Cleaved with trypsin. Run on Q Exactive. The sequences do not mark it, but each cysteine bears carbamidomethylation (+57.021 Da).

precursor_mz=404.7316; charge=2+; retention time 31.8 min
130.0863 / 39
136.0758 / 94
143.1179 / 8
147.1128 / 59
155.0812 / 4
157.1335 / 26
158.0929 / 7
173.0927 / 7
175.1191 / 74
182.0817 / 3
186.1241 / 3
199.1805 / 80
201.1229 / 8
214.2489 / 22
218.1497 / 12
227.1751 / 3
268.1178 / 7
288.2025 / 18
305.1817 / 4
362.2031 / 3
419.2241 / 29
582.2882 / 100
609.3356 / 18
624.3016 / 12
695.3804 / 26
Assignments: 147.1128 = y1 +K | 218.1497 = y2 +A | 305.1817 = y3 +S | 362.2031 = y4 +G | 419.2241 = y5 +G | 582.2882 = y6 +Y | 227.1751 = b2 +IL | 130.0863 = y1-NH3 | 201.1229 = y2-NH3 | 173.0927 = y4-NH3++ | 199.1805 = a2 | 136.0758 = imm(Y)
Best hit: ILYGGSAK, secure, 99%
Modifications: none
Chemical formula: C37H61N9O11
Calculated mass: 807.4491 Da
Error: -0.5 ppm
Observed mass: 807.449 Da